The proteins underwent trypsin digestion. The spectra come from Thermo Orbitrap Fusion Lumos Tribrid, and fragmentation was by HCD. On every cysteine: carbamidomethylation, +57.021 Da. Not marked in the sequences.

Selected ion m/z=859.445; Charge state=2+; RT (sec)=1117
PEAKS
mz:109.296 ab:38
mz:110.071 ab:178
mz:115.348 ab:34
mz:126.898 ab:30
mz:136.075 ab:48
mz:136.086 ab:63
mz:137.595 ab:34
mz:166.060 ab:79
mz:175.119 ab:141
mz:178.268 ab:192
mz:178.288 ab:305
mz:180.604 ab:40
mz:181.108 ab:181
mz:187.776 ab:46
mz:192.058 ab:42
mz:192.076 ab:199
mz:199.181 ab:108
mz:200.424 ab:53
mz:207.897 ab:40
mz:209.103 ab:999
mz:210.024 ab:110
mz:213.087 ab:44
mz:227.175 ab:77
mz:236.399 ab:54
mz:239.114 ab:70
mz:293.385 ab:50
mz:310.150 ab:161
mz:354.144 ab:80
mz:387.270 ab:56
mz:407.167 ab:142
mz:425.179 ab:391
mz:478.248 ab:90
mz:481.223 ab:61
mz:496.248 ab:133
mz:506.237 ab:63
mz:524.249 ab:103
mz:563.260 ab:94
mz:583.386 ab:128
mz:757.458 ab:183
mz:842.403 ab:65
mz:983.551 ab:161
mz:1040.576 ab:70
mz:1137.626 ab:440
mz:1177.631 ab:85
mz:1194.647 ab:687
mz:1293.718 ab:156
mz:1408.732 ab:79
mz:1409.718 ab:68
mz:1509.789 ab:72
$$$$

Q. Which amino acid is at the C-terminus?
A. R (arginine).

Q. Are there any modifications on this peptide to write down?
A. No.

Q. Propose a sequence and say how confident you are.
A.
  AHTDVGPGPESSPVLVR [0.99]

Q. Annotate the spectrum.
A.
y(1) 175.12
y(3) 387.27
y(5) 583.39
y(7) 757.46
y(9) 983.55
y(10) 1040.58
y(11) 1137.63
y(12) 1194.65
y(13) 1293.72
y(14) 1408.73
y(15) 1509.79
b(2) 209.10
b(3) 310.15
b(4) 425.18
b(5) 524.25
b(10)^2 481.22
y(12)-NH3 1177.63
b(4)-H2O 407.17
b(5)-H2O 506.24
b(6)-H2O 563.26
a(2) 181.11
a(5) 496.25
internal-HT 239.11
imm H 110.07

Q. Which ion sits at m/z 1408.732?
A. The ion y(14) gives the peak at m/z 1408.732; it corresponds to the last 14 residues (DVGPGPESSPVLVR), charge 1+.

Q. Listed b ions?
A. b2, b3, b4, b5 and b10.

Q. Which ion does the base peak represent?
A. m/z 209.103 is assigned as b(2), that is, the first 2 residues (AH), charge 1+.